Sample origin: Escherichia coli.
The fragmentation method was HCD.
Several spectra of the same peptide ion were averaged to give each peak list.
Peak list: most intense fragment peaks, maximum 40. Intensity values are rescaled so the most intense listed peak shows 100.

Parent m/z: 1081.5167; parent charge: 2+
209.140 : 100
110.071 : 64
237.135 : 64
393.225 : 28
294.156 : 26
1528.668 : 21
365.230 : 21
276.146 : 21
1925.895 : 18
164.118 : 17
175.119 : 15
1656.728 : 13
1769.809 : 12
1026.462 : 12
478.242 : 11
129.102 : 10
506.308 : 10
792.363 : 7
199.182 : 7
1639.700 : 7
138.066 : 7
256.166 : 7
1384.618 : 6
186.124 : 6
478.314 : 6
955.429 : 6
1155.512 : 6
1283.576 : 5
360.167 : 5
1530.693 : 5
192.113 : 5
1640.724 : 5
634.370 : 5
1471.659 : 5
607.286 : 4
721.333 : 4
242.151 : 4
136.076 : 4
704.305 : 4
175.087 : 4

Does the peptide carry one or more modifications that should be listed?
Yes. The peptide carries the following: oxidation on W18.

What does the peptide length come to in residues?
It has 19 residues.

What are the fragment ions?
209.140 a2; 110.071 immonium H; 237.135 b2; 393.225 b4; 294.156 b3; 1528.668 y13; 365.230 a4; 276.146 b3-H2O; 1925.895 y17; 175.119 y1; 1656.728 y14; 1769.809 y15; 1026.462 y8; 478.242 y3; 506.308 b5; 792.363 y6; 1639.700 y14-NH3; 256.166 int VGV; 1384.618 y11; 478.314 a5; 955.429 y7; 1155.512 y9; 1283.576 y10; 360.167 y2-NH3; 1640.724 y14-NH3 13C; 634.370 b6; 1471.659 y12; 607.286 y4; 721.333 y5; 242.151 int LQ; 136.076 immonium Y; 704.305 y5-NH3

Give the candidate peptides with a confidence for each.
{"HVGVLQGSTQEAYANETW(ox)R": "99%"}

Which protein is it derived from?
Lysine/arginine/ornithine-binding periplasmic protein (argT, P09551), residues 135 to 153.

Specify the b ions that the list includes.
b2, b3, b4, b5 and b6.

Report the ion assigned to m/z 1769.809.
The ion y15 gives the peak at m/z 1769.809; it corresponds to the last 15 residues (LQGSTQEAYANETWR), charge 1+.

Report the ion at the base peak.
m/z 209.140 = a2; the first 2 residues (HV), charge 1+, minus CO.